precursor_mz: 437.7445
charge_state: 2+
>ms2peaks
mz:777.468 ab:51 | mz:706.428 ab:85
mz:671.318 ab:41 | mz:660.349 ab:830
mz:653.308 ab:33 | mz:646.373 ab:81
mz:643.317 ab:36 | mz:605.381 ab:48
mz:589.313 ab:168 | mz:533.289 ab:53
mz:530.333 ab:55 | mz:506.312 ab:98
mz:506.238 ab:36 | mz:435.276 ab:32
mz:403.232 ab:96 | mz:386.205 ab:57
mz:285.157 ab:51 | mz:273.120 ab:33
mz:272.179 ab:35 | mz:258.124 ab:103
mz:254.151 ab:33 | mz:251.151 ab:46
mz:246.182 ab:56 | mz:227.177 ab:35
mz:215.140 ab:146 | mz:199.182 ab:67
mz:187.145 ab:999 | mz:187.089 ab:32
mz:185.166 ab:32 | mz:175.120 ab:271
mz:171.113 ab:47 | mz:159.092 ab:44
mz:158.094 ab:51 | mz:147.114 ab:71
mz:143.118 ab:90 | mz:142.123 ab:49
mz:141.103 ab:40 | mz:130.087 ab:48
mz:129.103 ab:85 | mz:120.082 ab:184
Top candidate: TIAWLDR
ID confidence: 0.99
Competing matches: none
Elemental formula: C40H63N11O11; Monoisotopic mass: 873.4709 Da; Error: +4.1 ppm; Precursor neutral mass: 873.474 Da; Residues whose order the peaks leave open: T1-I2, L5-D6
Marked peaks: 158.09 -> y1-NH3; 159.09 -> imm. W; 175.12 -> y1; 187.15 -> a2; 215.14 -> b2; 258.12 -> int AW; 273.12 -> y2-NH3; 386.21 -> y3-NH3; 403.23 -> y3; 589.31 -> y4; 643.32 -> y5-NH3; 660.35 -> y5

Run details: The sample under study is from Arabidopsis thaliana. Experimental condition: strain: Col-0; genotype: wild type; material: seedlings (cotyledons); treatment: none (no lincomycin); time: 6 days after sowing; extract: soluble protein fraction. Proteolysis was carried out with trypsin. The spectra were recorded on Q Exactive.